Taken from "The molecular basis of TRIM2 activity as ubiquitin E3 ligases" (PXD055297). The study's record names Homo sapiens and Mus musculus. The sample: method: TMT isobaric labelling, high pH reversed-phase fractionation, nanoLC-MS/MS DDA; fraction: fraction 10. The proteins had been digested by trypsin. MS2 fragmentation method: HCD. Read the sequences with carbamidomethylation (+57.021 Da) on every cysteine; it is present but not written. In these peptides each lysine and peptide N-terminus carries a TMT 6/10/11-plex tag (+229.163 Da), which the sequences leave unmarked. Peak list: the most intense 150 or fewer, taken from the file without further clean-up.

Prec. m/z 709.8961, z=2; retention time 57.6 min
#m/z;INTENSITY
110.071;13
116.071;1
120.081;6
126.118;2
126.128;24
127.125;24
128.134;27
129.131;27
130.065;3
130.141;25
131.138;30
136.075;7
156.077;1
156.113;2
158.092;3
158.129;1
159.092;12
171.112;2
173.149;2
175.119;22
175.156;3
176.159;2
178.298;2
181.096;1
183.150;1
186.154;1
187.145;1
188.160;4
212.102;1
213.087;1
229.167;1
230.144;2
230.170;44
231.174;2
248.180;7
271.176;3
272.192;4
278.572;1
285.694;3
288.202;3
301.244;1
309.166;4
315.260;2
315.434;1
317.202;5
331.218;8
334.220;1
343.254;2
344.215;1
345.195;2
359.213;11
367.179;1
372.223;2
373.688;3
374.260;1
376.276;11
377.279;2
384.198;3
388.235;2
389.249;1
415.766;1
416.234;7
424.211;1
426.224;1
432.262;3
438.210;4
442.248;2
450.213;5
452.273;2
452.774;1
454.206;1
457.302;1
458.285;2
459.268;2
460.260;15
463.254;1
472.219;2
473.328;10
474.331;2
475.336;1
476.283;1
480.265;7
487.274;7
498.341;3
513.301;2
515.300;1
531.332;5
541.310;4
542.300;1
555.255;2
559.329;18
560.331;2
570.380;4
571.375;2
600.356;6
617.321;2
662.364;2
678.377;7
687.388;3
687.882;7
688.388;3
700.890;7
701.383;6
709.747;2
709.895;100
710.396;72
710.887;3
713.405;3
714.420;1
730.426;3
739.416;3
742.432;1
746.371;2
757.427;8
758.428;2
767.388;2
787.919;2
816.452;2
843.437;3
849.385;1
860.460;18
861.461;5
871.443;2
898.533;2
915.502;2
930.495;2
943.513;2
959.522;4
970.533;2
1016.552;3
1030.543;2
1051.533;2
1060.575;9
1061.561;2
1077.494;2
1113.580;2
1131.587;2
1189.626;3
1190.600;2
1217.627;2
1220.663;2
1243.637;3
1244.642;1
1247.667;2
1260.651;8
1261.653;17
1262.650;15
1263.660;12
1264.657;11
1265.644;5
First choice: ETVPTWSTIR
Confidence: 0.99
Modifications: only the fixed ones
Formula: C61[13C]4H104N15[15N]O19
Intensity explained: 63%
Backbone bonds with an ion: 8 of 9
From protein: Ral GTPase-activating protein subunit alpha-1 (Ralgapa1, Q6GYP7)
Organism: Mus musculus
Neutral mass: 1417.778 Da
Order not fixed by the main ion series: P4-T5
Peak labels:
126.118,reporter
126.128,reporter
127.125,reporter
128.134,reporter
129.131,reporter
130.141,reporter
131.138,reporter
158.092,y1-NH3
159.092,immonium W
175.119,y1
230.170,tag ion
231.174,tag ion iso1
271.176,y2-NH3
288.202,y2
331.218,a1
359.213,b1
372.223,y3-NH3
389.249,y3
432.262,a2
442.248,b2-H2O
460.260,b2
472.219,internal PTWS
476.283,y4
480.265,y8++
531.332,a3
541.310,b3-H2O
559.329,b3
560.331,b3 iso1
662.364,y5
700.890,p-H2O++
701.383,p-NH3++
709.895,p++
710.396,p++ iso1
739.416,b5-H2O
757.427,b5
758.428,b5 iso1
843.437,y7-NH3
860.460,y7
861.461,y7 iso1
943.513,b6
959.522,y8
1030.543,b7
1060.575,y9
1113.580,b8-H2O
1131.587,b8